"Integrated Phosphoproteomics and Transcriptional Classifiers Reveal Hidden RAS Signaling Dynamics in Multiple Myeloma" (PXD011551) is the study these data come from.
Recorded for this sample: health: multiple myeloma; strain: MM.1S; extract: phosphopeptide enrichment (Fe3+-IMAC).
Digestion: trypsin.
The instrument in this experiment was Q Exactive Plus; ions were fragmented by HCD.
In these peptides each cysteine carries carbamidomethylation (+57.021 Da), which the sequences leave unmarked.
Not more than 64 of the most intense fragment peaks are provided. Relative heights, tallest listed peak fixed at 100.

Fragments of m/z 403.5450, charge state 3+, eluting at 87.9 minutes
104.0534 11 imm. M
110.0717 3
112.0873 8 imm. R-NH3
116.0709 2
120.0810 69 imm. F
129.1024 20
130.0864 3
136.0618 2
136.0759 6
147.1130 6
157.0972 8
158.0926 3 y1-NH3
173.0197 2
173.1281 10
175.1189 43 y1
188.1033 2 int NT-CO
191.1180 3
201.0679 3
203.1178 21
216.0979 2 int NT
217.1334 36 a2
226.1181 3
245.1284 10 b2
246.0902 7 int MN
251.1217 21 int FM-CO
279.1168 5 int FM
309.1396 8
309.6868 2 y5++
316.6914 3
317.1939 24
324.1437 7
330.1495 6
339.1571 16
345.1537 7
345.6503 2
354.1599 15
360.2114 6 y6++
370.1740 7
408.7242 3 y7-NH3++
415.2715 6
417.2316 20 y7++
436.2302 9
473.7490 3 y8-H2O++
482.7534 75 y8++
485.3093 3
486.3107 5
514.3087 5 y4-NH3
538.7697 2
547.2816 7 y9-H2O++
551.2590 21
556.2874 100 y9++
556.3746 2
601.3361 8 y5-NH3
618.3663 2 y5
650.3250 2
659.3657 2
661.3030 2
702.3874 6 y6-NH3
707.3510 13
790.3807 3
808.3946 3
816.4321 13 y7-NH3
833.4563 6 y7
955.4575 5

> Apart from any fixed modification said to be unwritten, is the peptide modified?
None to report.

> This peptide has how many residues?
The peptide is 10 residues long.

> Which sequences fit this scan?
1. PFMNTSSLRR	0.99

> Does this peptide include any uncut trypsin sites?
The missed-cleavage count is 1, with no cut after R9.

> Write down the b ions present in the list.
b2.

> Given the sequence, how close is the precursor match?
m/z calculated: 403.5450. Resulting error: 0.0 ppm.